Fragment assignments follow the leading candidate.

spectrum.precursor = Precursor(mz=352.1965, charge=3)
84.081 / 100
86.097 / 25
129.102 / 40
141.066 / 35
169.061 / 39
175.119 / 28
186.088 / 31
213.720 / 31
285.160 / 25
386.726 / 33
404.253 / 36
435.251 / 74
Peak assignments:
  175.12 y1
  386.73 y7^2+
  435.25 y8^2+
  186.09 b2
  169.06 b2-NH3
  86.10 imm L/I
Candidate: ANPGAIAERR
Certainty: 90%
Competing matches: -
Modified residues: none; Chemical formula: C43H75N17O14; Precursor mass error: -0.3 ppm; Explained intensity: 46%; Bond coverage: 3 of 9; Residues whose order the peaks leave open: A1-N2, G4-R9

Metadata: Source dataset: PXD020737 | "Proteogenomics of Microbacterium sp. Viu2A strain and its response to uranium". Sample organism: Microbacterium sp. Conditions of this sample: strain: Viu2A. Digestion enzyme: trypsin. For these measurements the instrument was Q Exactive HF.